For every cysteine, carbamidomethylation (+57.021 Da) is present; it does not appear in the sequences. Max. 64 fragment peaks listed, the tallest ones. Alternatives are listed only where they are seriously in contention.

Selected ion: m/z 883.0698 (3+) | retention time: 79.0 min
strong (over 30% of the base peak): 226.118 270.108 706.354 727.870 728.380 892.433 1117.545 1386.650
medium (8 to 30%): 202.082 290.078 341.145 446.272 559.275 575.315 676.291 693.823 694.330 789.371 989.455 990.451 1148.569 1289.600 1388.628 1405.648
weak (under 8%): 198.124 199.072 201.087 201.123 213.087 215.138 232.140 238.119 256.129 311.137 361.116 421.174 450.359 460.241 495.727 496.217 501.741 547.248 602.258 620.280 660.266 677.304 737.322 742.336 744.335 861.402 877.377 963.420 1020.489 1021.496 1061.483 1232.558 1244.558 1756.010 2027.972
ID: NSPGTYQELAEAPGDPQWMETIGR
Confidence: secure
Mods: none | Molecular formula: C114H171N31O40S | Monoisotopic mass: 2646.2020 Da | Precursor mass error: -5.5 ppm | Explained intensity: 69% | Backbone bonds with an ion: 15 of 23 | Observed mass: 2646.188 Da | Order not fixed by the main ion series: N1-S2, P3-Y6, Q7-E8, E11-A12, T21-I22, G23-R24
Marked peaks: 232.140 = y2, 446.272 = y4, 575.315 = y5, 706.354 = y6, 892.433 = y7, 1020.489 = y8, 1117.545 = y9, 559.275 = y9²⁺, 1232.558 = y10, 1289.600 = y11, 1386.650 = y12, 693.823 = y12²⁺, 2027.972 = y18, 202.082 = b2, 877.377 = b8, 990.451 = b9, 1061.483 = b10, 501.741 = y8-H2O²⁺, 602.258 = b6-H2O, 1244.558 = b12-NH3, 198.124 = internal PQ-CO, 201.087 = internal AE, 213.087 = internal DP, 215.138 = internal TI, 226.118 = internal PQ, 238.119 = internal PGT-H2O, 256.129 = internal PGT, 270.108 = internal PGD, 341.145 = internal DPQ, 421.174 = internal YQE, 547.248 = internal PGTYQ, 676.291 = internal PGTYQE, 694.330 = y12²⁺+i

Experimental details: The analysed material came from Homo sapiens. Sample conditions: clinical group: rheumatoid arthritis; material: CD19+ B cells; treatment: tocilizumab; time: 4 months; method: LC-MS/MS Q Exactive. Protein digestion was performed with trypsin. Peptides were fragmented with HCD.